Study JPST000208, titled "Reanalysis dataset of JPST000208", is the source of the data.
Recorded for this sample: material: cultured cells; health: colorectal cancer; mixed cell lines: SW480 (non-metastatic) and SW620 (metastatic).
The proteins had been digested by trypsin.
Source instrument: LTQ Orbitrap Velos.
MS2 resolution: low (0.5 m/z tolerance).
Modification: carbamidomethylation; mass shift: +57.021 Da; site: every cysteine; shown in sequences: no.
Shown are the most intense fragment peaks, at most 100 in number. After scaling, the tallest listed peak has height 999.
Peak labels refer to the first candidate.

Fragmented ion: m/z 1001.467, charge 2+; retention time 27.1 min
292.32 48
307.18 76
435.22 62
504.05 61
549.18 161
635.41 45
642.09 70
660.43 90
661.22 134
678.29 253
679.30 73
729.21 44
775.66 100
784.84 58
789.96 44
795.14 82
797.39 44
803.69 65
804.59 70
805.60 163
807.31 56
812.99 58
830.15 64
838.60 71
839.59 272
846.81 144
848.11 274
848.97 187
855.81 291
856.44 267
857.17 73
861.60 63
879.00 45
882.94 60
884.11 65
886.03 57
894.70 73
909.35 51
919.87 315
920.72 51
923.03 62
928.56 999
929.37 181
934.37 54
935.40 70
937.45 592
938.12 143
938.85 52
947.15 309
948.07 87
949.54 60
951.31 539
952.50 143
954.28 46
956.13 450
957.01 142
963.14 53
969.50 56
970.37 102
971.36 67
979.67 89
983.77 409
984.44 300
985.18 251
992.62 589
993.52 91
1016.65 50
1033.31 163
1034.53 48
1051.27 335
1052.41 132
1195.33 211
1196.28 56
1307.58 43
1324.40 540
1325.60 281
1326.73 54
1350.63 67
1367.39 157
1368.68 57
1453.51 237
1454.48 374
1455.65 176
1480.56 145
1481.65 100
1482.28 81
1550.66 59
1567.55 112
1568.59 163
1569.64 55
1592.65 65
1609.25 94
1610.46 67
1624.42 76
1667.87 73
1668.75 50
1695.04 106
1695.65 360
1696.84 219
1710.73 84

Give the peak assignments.
m/z 504.05: b4-H2O
m/z 549.18: y5
m/z 678.29: y6
m/z 679.30: y6 M+1
m/z 795.14: b6
m/z 807.31: y7
m/z 846.81: y14-H2O^2
m/z 855.81: y14^2
m/z 919.87: y15^2
m/z 928.56: b15^2
m/z 934.37: b7-NH3
m/z 951.31: b7
m/z 952.50: b7 M+1
m/z 954.28: y8
m/z 992.62: prec-H2O^2
m/z 1033.31: y9-H2O
m/z 1051.27: y9
m/z 1052.41: y9 M+1
m/z 1195.33: b9
m/z 1196.28: b9 M+1
m/z 1307.58: b10-NH3
m/z 1324.40: b10
m/z 1325.60: b10 M+1
m/z 1367.39: y11
m/z 1453.51: b11
m/z 1480.56: y12
m/z 1481.65: y12 M+1
m/z 1550.66: b12-NH3
m/z 1567.55: b12
m/z 1695.65: b14
m/z 1696.84: b14 M+1
m/z 1710.73: y14

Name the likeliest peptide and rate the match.
YKTELCRPFEENGACK (0.99)

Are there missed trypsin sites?
The missed-cleavage count is 1, with no cut after K2.

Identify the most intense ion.
The peak at m/z 928.56 is b15^2: the first 15 residues (YKTELCRPFEENGAC), charge 2+.

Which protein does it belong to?
mRNA decay activator protein ZFP36L1 (ZFP36L1, Q07352), residues 115 to 130.